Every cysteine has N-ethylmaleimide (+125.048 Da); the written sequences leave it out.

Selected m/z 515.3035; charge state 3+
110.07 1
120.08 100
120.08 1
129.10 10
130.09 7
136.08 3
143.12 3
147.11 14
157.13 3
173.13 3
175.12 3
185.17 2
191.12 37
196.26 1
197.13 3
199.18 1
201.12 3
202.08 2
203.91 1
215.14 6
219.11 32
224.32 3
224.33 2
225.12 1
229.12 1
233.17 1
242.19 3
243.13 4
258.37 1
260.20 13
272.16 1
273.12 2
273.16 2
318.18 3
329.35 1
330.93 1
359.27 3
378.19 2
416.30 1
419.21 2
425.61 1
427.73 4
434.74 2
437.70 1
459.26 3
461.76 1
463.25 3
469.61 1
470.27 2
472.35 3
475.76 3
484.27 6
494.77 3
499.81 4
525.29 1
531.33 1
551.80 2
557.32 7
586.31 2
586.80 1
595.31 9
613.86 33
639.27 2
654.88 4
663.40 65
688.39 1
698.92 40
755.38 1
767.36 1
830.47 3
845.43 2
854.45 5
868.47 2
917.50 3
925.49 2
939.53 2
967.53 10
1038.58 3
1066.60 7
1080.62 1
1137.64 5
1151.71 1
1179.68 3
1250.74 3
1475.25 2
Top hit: FAVLDRNQQLVIK
Confidence in the match: secure
Runners-up: none in contention
PTMs: none
Chemical formula: C70H118N20O19
Theoretical neutral mass: 1542.8882 Da
Precursor error: +0.3 ppm
Matched intensity: 70%
Cleavages seen: 9 of 12
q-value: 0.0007
Source protein: Coatomer subunit alpha (alphaCOP, O77285)
Protein's organism: Drosophila melanogaster
Observed mass: 1542.889 Da
Order not shown by the fragments: R6-Q9
Matched peaks: 120.08 is immonium F; 663.40 is y11++; 698.92 is y12++; 191.12 is a2; 613.86 is y10++; 219.11 is b2; 147.11 is y1; 260.20 is y2; 129.10 is y1-H2O; 557.32 is y9++; 130.09 is y1-NH3; 654.88 is y11-NH3++; 499.81 is y8++; 359.27 is y3; 318.18 is b3; 242.19 is y2-H2O; 201.12 is LD-CO internal; 472.35 is y4; 229.12 is LD internal

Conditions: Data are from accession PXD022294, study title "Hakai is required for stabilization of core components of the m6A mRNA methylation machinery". Species sampled: Drosophila melanogaster. The sample: strain: S2R+; material: cells; genotype: control knockdown (lacZ dsRNA). The sample was digested using trypsin. Instrument and fragmentation method: Q Exactive Plus, HCD.